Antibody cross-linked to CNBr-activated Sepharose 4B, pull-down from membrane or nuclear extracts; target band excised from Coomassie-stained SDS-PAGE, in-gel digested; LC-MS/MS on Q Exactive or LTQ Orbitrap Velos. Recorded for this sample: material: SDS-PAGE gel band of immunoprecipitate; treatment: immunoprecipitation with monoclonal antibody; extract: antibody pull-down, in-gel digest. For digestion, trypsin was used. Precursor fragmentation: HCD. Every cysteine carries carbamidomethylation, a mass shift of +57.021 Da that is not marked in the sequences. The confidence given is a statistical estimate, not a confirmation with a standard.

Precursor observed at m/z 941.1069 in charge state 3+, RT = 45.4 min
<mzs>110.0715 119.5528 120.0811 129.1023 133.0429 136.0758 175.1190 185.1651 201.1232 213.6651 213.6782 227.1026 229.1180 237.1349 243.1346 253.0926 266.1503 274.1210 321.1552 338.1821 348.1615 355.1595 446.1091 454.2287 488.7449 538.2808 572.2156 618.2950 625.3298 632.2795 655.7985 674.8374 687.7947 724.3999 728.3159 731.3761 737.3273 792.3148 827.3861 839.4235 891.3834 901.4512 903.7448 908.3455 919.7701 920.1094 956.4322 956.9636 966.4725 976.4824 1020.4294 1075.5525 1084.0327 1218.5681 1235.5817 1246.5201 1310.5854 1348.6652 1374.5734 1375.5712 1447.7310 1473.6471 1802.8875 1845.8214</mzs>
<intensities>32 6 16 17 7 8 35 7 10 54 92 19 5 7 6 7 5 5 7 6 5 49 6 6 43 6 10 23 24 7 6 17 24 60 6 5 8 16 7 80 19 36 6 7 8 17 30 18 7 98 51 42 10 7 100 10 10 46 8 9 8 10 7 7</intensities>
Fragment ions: 175.12 is y(1) +R, 338.18 is y(2) +Y, 625.33 is y(5) +SSI, 724.40 is y(6) +V, 839.42 is y(7) +D, 976.48 is y(8) +H, 488.74 is y(8)^2, 1075.55 is y(9) +V, 538.28 is y(9)^2, 1235.58 is y(10) +C, 618.30 is y(10)^2, 1348.67 is y(11) +I, 674.84 is y(11)^2, 1447.73 is y(12) +V, 901.45 is y(15)^2 +PEQ, 1084.03 is y(18)^2 +HVE, 201.12 is b(2) +IS, 348.16 is b(3) +M[Oxidation], 792.31 is b(6) +FCH, 891.38 is b(7) +V, 1020.43 is b(8) +E, 1246.52 is b(10) +PE, 1374.57 is b(11) +Q, 687.79 is b(11)^2, 1473.65 is b(12) +V, 737.33 is b(12)^2, 1845.82 is b(15) +ICV, 321.16 is y(2)-17, 956.96 is y(16)-18^2, 827.39 is b(7)-64, 956.43 is b(8)-64, 1310.59 is b(11)-64, 728.32 is b(12)-18^2, 919.77 is p-64^3, 227.10 is internal-EP, 229.12 is internal-VE, 237.13 is internal-HV, 253.09 is internal-HD, 274.12 is internal-IC, 355.16 is internal-PEQ, 454.23 is internal-PEQV, 110.07 is imm H, 120.08 is imm F, 133.04 is imm C(cam), 136.08 is imm Y, 920.11 is p-64^3 isotope, 1375.57 is b(11) isotope
Peptide call: ISM[Oxidation]FCHVEPEQVICVHDVSSIYR
Est. probability: 0.99
Modified residues: oxidation on M3 | Elemental formula: C122H189N33O38S3 | Monoisotopic mass: 2820.3033 Da | Mass error: -1.6 ppm | Cleavages seen: 17 of 22 | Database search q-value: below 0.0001 | Precursor neutral mass: 2820.299 Da | Residues whose order the peaks leave open: I1-S2, F4-C5, P9-E10, S19-I21